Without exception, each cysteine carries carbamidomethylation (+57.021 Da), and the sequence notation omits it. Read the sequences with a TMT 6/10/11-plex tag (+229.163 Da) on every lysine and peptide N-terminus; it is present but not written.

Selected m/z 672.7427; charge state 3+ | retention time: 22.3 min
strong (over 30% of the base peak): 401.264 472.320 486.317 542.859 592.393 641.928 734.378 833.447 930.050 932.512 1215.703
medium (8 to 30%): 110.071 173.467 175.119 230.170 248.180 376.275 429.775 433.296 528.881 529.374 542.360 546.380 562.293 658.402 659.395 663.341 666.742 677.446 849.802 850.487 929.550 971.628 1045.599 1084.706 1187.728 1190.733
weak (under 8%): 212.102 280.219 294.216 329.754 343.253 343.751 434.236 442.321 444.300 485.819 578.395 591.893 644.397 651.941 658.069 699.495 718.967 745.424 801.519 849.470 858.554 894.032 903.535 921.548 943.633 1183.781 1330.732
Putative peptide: KVDGILVVATQSTAR (0.99)
Elemental formula: C83[13C]8H160N22[15N]2O26; Monoisotopic mass: 2015.2145 Da; Error: -4.1 ppm; Bond coverage: 12 of 14; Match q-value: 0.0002; Protein's organism: Chaetomium thermophilum; Precursor neutral mass: 2015.206 Da
Peaks accounted for: {"175.119": "y1", "230.170": "whole tag", "294.216": "b1++", "343.751": "b2++", "401.264": "b3++", "429.775": "b4++", "434.236": "y4", "486.317": "b5++", "542.859": "b6++", "562.293": "y5", "592.393": "b7++", "641.928": "b8++", "663.341": "y6", "666.742": "precursor-H2O+++", "677.446": "b9++", "718.967": "b10-H2O++", "734.378": "y7", "801.519": "b3", "833.447": "y8", "921.548": "b14++", "932.512": "y9", "943.633": "a5", "971.628": "b5", "1045.599": "y10", "1084.706": "b6", "1183.781": "b7", "1215.703": "y12", "1330.732": "y13"}

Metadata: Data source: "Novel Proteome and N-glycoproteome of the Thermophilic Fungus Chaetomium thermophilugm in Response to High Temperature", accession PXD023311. In terms of species, the sample is from Thermochaetoides thermophila. The sample: strain: CGMCC 3.17990; material: mycelium; medium: CCM medium; time: 3 days growth; temperature: 30, 50 and 55 °C mixed in one TMT set; fraction: 9. The sample was digested using trypsin. The instrument was Q Exactive Plus, and the fragmentation method was HCD.